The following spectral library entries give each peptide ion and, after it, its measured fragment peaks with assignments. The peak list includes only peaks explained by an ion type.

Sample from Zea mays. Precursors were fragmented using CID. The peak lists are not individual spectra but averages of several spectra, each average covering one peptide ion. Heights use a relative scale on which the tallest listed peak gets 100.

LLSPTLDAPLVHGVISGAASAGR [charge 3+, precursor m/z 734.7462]
• 199.177/9% <a2>
• 227.171/13% <b2>
• 314.202/18% <b3>
• 541.779/9% <y12^2+>
• 589.296/10% <y7>
• 625.383/7% <b6>
• 630.337/100% <y20^3+>
• 659.347/95% <y21^3+>
• 676.328/19% <y8>
• 696.379/19% <y15^2+>
• 728.733/22% <precursor-H2O^3+>
• 731.898/19% <y16^2+>
• 789.412/46% <y9>
• 845.954/21% <y18^2+>
• 888.480/7% <y10>
• 896.476/17% <y19^2+>
• 945.002/66% <y20^2+>
• 988.517/63% <y21^2+>
• 1045.063/6% <y22^2+>
• 1082.562/9% <y12>
How sure: confident, 99%